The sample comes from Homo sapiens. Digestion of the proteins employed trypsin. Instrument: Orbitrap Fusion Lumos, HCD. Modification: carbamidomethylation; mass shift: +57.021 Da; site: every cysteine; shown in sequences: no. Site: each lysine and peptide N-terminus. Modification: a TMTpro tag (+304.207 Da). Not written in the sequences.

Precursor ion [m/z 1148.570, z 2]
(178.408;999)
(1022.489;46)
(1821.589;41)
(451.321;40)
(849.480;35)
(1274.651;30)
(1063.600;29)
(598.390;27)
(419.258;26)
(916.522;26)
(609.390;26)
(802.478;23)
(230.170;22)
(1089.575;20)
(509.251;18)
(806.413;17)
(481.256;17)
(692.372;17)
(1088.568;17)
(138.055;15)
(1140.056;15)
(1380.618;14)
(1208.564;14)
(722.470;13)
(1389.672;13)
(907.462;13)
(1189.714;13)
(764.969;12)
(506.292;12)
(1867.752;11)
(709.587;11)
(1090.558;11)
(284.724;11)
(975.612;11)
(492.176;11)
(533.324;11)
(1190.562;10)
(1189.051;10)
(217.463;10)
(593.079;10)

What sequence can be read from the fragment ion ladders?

In neutral form, the 2+ precursor at m/z 1148.570 has a mass of 2295.125 Da.

y series, C-terminal end first, starting from the mass of water plus a proton (19.018):
y1 451.321: +432.303 = K(+304.21)
y2 598.390: +147.069 = F
y4 802.478: +204.088 = maybe F + G; order not shown
y5 916.522: +114.044 = N
y7 1088.568: +172.046 = maybe D + G; order not shown
y8 1274.651: +186.083 = W
y9 1389.672: +115.021 = D
Difference between MH+ and the last y ion: 906.46 = a gap (residues unknown)

b ladder, read from the N-terminal end, beginning with a proton (1.007):
b1 419.258: +418.251 = N with the terminal +304.21
b2 506.292: +87.034 = S
b3 692.372: +186.080 = W
b4 806.413: +114.041 = N
b5 907.462: +101.049 = T
b6 1022.489: +115.027 = D
b7 1208.564: +186.075 = W
b9 1380.618: +172.054 = maybe D + G; order not shown

These singly charged ions give only part of the sequence: NSWNTDW[172.054 Da]N[204.088 Da]FK.

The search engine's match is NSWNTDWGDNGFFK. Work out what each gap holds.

- GD: calculated 172.048, observed 172.054
- GF: calculated 204.090, observed 204.088
Peptide mass: 2295.121 Da (calculated).

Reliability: 99%
Assigned peaks:
b6	1022.489
y1	451.321
y8	1274.651
y2	598.390
b1	419.258
y5	916.522
y4	802.478
y7 13C	1089.575
b4	806.413
b3	692.372
y7	1088.568
p-NH3^2	1140.056
b9	1380.618
b7	1208.564
y9	1389.672
b5	907.462
b2	506.292
b7-H2O	1190.562